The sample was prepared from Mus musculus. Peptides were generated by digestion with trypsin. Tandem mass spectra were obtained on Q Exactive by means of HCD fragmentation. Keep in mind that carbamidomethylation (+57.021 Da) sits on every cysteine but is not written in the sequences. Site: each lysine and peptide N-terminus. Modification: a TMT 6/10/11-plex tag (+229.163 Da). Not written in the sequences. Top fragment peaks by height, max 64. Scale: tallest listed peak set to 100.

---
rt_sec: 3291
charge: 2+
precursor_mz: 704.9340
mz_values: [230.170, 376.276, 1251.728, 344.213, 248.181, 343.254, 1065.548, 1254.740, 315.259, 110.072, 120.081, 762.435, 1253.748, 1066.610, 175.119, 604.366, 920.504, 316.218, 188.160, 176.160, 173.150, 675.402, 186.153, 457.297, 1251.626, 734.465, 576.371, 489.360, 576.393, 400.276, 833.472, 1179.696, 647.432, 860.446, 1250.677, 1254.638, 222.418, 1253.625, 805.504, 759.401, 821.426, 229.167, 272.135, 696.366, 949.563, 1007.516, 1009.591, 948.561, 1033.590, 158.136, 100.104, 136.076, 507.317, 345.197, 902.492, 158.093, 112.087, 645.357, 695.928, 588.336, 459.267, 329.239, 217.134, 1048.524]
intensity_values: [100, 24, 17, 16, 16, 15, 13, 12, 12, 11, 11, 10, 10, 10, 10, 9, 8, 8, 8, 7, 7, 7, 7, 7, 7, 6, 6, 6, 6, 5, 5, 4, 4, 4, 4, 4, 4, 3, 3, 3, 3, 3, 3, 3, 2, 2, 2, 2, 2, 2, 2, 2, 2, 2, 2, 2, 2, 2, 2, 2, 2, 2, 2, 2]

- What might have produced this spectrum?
  LGGFASASLK
Confidence: 99%
Other candidates: none

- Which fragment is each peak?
  120.081 imm F, 230.170 cleaved tag, 315.259 a1, 343.254 b1, 376.276 y1, 400.276 b2, 457.297 b3, 489.360 y2, 576.371 a4, 576.393 y3, 604.366 b4, 647.432 y4, 675.402 b5, 695.928 parent-H2O++, 734.465 y5, 762.435 b6, 805.504 y6, 833.472 b7, 902.492 b8-H2O, 920.504 b8, 1009.591 y8, 1033.590 b9, 1066.610 y9

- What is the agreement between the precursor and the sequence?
  Against the calculated m/z of 704.9318, the error is +3.1 ppm.

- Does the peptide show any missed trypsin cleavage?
  No missed cleavages.

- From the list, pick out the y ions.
  y1, y2, y3, y4, y5, y6, y8 and y9.

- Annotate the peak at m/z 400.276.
  Assignment for m/z 400.276: b2, i.e. the first 2 residues (LG), charge 1+.